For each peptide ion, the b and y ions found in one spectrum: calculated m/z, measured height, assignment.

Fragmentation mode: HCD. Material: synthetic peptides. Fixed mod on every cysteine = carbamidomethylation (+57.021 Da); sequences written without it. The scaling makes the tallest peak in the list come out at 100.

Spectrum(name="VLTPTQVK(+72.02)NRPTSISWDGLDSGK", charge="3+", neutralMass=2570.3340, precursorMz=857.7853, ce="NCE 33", peaks=[(1832.914,4,"y16"),(1632.798,2,"y15"),(1518.755,2,"y14"),(1362.654,11,"y13"),(1265.601,1,"y12"),(1236.640,3,"y22 2+"),(1180.098,36,"y21 2+"),(1164.553,5,"y11"),(1129.574,100,"y20 2+"),(1081.048,42,"y19 2+"),(1077.521,6,"y10"),(1030.524,35,"y18 2+"),(998.529,1,"b17 2+"),(966.495,39,"y17 2+"),(964.437,27,"y9"),(916.961,38,"y16 2+"),(877.405,10,"y8"),(816.902,20,"y15 2+"),(759.881,4,"y14 2+"),(691.326,18,"y7"),(681.830,1,"y13 2+"),(576.299,50,"y6"),(519.277,5,"y5"),(406.193,23,"y4"),(314.207,21,"b3"),(291.166,47,"y3"),(213.160,79,"b2"),(204.134,18,"y2"),(147.113,8,"y1")])

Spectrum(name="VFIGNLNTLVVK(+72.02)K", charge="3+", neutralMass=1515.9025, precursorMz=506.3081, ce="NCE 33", peaks=[(1157.689,5,"y10"),(873.540,9,"y7"),(859.467,4,"b8"),(759.497,19,"y6"),(758.420,5,"b7"),(658.450,29,"y5"),(644.377,10,"b6"),(545.366,100,"y4"),(531.293,8,"b5"),(446.297,70,"y3"),(360.228,4,"b3"),(347.229,82,"y2"),(247.144,60,"b2"),(147.113,11,"y1")])

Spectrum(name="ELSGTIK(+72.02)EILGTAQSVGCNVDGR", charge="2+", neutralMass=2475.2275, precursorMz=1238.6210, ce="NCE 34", peaks=[(1320.596,46,"y13"),(958.985,19,"b18 2+"),(930.478,19,"b8"),(560.279,16,"y5"),(446.236,19,"y4"),(330.166,29,"b3"),(232.140,57,"y2"),(175.119,100,"y1")])